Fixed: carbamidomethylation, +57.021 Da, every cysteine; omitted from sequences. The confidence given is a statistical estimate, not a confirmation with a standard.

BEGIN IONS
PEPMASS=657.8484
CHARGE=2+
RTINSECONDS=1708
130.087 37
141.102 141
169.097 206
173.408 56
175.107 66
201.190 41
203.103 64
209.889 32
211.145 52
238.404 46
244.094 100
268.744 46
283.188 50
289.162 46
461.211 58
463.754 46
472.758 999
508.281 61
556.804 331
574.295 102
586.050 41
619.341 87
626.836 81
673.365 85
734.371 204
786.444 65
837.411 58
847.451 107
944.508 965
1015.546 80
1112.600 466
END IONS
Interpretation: TTPAPLDTELTR [99%]
Monoisotopic mass: 1313.6827 Da | Mass error: -0.3 ppm | Share of listed intensity explained: 80% | Backbone bonds with an ion: 6 of 11 | From protein: 2-succinyl-5-enolpyruvyl-6-hydroxy-3-cyclohexene-1-carboxylate synthase (menD, A0A0D8FS97) | Position in protein: 210-221 | Organism: Ferrimicrobium acidiphilum | Residues the ladder does not order: T8-R12
Peak annotations:
- y5, 619.341
- y6 +D, 734.371
- y7 +L, 847.451
- y8 +P, 944.508
- y8++, 472.758
- y9 +A, 1015.546
- y9++, 508.281
- y10 +P, 1112.600
- y10++, 556.804
- b2 +TT, 203.103
- y8-H2O++, 463.754
- a2, 175.107
- internal PA-CO, 141.102
- internal PA, 169.097
- internal PL, 211.145

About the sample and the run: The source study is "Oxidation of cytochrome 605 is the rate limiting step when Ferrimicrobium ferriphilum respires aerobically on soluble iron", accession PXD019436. Sampled organism(s): Ferrimicrobium acidiphilum DSM 19497. Sample conditions: strain: DSM 19497; material: cells. The protein sample was treated with trypsin for digestion. Instrument: Orbitrap Fusion; fragmentation: HCD.